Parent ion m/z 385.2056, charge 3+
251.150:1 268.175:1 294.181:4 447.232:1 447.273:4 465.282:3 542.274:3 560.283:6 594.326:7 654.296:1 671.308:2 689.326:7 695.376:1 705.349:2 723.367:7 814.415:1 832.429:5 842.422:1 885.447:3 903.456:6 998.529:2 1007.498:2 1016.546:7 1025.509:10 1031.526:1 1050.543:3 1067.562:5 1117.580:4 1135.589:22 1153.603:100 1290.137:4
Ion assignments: 294.181: y_2 +FK, 560.283: y_4 +EH, 689.326: y_5 +E, 903.456: y_6 +K[hydroxyisobutyryl], 1016.546: y_7 +L, 251.150: b_2 +HL, 465.282: b_3 +K[hydroxyisobutyryl], 594.326: b_4 +E, 723.367: b_5 +E, 1007.498: b_7 +HF, 542.274: y_4-H2O, 671.308: y_5-H2O, 885.447: y_6-H2O, 998.529: y_7-H2O, 447.273: b_3-H2O, 842.422: b_6-H2O, 695.376: a_5, 1153.603: prec
Top candidate: HLK[hydroxyisobutyryl]EEHFK [high]
Calculated mass: 1152.5928 Da
Precursor error: +1.9 ppm
Share of listed intensity explained: 74%
Bond coverage: 7 of 7
Source protein: 3-oxoacyl-[acyl-carrier-protein] reductase (Cbr4, Q91VT4)
Observed mass: 1152.595 Da
Order taken from the database: none

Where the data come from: The material is from Mus musculus. Digestion enzyme: trypsin. Instrument for these spectra: timsTOF Pro. Peaks come from MaxQuant's processed lists, in which most multiply charged fragments are given as 1+.